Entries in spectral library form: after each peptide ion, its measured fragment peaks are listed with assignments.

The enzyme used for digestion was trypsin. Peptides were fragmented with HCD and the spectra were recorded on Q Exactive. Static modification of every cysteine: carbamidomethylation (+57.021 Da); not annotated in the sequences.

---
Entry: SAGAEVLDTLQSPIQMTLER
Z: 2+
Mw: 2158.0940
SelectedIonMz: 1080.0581
mz_array: [175.118,226.117,287.133,381.137,398.165,416.175,417.243,470.218,487.254,497.233,515.244,518.291,576.786,610.316,628.327,649.332,673.337,743.352,777.389,790.373,826.390,844.400,885.417,896.413,939.473,957.483,987.524,1074.556,1085.520,1172.571,1185.592,1202.614,1315.698,1354.632,1416.743,1531.772,1579.723,1644.857,1743.919,1791.826]
intensity_array: [199,99,107,84,250,243,85,100,217,250,330,184,84,117,163,143,157,129,156,125,155,164,191,142,140,120,708,999,134,88,144,777,365,237,342,577,115,480,116,109]
ion: ["y1",null,"b4",null,"b5-H2O","b5","y3",null,null,"b6-H2O","b6","y4",null,"b7-H2O","b7","y5",null,"b8","y6",null,"b9-H2O","b9",null,null,"b10-H2O","b10","y8","y9",null,"b12","y10-NH3","y10","y11",null,"y12","y13",null,"y14","y15",null]
Estimated confidence: 90%